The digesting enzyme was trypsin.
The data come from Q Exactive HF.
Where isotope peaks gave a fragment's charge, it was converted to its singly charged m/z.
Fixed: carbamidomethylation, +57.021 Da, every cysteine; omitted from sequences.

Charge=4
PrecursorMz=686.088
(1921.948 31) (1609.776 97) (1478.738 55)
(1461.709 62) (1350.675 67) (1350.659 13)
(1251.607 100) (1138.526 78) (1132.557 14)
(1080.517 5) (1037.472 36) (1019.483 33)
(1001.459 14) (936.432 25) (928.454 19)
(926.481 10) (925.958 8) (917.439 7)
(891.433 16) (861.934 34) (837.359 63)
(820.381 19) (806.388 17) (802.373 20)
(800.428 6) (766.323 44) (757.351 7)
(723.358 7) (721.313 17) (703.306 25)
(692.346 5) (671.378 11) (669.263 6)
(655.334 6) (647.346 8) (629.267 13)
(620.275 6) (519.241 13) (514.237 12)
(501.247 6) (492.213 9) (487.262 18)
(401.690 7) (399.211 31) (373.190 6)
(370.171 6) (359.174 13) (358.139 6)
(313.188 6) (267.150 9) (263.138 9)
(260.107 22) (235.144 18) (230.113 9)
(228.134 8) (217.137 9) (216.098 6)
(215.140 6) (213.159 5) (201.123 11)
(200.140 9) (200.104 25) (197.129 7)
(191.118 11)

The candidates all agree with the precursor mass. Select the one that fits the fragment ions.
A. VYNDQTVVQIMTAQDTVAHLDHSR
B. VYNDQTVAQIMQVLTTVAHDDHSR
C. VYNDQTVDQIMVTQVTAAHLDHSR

B: VYNDQTVAQIMQVLTTVAHDDHSR. Per candidate, the matched b and y ions number 8 for A, 24 for B and 8 for C.

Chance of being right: 0.99
Ions assigned:
m/z 197.129: internal LT-H2O
m/z 200.104: internal AQ
m/z 200.140: internal QV-CO
m/z 201.123: internal TV
m/z 213.159: internal VL
m/z 215.140: internal LT
m/z 228.134: internal QV
m/z 230.113: internal QT
m/z 235.144: a2
m/z 260.107: internal MQ
m/z 263.138: b2
m/z 313.188: internal AQI
m/z 359.174: b3-H2O
m/z 373.190: internal QIM
m/z 399.211: y3
m/z 492.213: b4
m/z 501.247: internal QIMQ
m/z 514.237: y4
m/z 519.241: y9²⁺
m/z 620.275: b5
m/z 629.267: y5
m/z 703.306: b6-H2O
m/z 721.313: b6
m/z 766.323: y6
m/z 802.373: b7-H2O
m/z 820.381: b7
m/z 837.359: y7
m/z 861.934: y15²⁺
m/z 891.433: b8
m/z 917.439: y16-NH3²⁺
m/z 925.958: y16²⁺
m/z 936.432: y8
m/z 1001.459: b9-H2O
m/z 1019.483: b9
m/z 1037.472: y9
m/z 1132.557: b10
m/z 1138.526: y10
m/z 1251.607: y11
m/z 1350.675: y12
m/z 1461.709: y13-NH3
m/z 1478.738: y13
m/z 1609.776: y14
m/z 1921.948: y17